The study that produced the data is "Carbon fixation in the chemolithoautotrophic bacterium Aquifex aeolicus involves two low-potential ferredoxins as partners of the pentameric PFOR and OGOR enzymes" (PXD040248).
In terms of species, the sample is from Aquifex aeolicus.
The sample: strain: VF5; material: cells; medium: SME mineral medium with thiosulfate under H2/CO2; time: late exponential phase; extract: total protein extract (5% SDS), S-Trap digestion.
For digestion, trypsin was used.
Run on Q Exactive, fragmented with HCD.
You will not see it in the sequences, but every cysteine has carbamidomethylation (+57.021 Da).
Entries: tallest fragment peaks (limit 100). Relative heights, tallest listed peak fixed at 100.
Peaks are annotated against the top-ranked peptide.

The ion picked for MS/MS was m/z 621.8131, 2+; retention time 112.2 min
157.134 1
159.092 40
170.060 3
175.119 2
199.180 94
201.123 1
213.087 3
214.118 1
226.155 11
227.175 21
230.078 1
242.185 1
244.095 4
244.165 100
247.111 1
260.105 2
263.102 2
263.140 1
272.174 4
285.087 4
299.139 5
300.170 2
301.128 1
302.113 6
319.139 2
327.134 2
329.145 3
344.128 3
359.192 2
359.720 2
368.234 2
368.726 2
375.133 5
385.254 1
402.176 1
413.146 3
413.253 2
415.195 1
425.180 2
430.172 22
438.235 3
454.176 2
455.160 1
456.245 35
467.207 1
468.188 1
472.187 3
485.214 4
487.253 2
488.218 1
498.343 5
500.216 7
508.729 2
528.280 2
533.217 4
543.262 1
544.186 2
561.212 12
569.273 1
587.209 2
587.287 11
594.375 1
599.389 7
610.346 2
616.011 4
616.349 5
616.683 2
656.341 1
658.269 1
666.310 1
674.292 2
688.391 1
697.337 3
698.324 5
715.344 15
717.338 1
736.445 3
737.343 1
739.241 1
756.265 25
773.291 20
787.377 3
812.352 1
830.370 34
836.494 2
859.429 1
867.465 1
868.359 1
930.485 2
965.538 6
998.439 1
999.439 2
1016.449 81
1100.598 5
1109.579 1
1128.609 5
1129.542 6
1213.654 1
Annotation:
  159.092 imm(W)
  199.180 a2
  213.087 int. PD
  226.155 y2-H2O
  227.175 b2
  244.095 int. DQ
  244.165 y2
  260.105 int. QM
  272.174 int. IW-CO
  300.170 int. IW
  302.113 int. WD
  344.128 int. MPD
  359.192 y3
  375.133 int. DQM
  413.253 b3
  415.195 int. IWD
  430.172 int. WDQ
  438.235 y4-H2O
  456.245 y4
  472.187 int. DQMP
  500.216 y8-NH3++
  508.729 y8++
  528.280 b4
  561.212 int. WDQM
  569.273 y5-H2O
  587.287 y5
  656.341 b5
  697.337 y6-H2O
  698.324 y6-NH3
  715.344 y6
  787.377 b6
  830.370 y7
  998.439 y8-H2O
  1016.449 y8
  1129.542 y9
Peptide call: LIWDQMPDPK
Estimated probability: 99%
Mods: none; Elemental formula: C57H87N13O16S; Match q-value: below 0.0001; Protein: NADH-quinone oxidoreductase subunit B (nuoB, O67334); Location: 83-92; Order not shown by the fragments: P9-K10